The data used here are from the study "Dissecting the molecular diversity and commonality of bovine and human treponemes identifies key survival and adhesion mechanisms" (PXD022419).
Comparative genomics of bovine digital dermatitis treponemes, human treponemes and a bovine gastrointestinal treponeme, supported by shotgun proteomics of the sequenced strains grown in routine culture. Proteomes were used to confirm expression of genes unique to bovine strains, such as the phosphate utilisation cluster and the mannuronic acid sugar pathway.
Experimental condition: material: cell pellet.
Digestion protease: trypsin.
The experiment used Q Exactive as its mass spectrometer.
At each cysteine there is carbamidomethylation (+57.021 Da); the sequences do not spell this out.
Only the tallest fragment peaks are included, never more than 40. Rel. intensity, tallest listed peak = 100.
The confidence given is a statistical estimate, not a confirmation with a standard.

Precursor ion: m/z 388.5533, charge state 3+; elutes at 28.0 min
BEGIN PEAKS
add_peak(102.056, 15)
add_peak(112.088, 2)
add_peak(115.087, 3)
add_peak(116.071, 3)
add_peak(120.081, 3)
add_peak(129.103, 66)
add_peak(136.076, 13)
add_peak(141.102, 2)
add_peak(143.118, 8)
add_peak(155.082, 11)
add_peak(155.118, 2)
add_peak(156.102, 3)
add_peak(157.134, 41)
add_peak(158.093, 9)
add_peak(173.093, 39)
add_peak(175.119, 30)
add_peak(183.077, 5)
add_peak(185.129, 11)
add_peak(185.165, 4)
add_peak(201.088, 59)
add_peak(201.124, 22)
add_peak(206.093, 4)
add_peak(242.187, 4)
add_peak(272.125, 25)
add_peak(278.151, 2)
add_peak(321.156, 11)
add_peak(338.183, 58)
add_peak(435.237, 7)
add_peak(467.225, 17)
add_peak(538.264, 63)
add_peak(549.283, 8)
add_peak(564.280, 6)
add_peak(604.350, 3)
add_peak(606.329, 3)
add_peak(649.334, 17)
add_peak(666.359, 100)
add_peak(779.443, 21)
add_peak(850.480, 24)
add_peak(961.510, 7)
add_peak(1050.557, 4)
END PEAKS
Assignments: 175.119 y1; 338.183 y2; 467.225 y3; 538.264 y4; 666.359 y5; 779.443 y6; 850.480 y7; 1050.557 y9; 185.129 b2; 158.093 y1-NH3; 321.156 y2-NH3; 649.334 y5-NH3; 961.510 y8-H2O; 157.134 a2; 173.093 internal AE-CO; 183.077 internal AE-H2O; 201.088 internal AE; 242.187 internal IK; 272.125 internal AEA; 102.056 immonium E; 112.088 immonium R-NH3; 136.076 immonium Y
Candidate: LAEAIKAEYR
Certainty: firm
Modifications: none | Calculated mass: 1162.6346 Da | Share of listed intensity explained: 78% | Bonds covered: 9 of 9 | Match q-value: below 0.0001 | Protein: Cytosol non-specific dipeptidase (HMPREF9195_00954, A0AA87TF44) | Residues: 278-287 | Neutral mass: 1162.638 Da | Residues the ladder does not order: none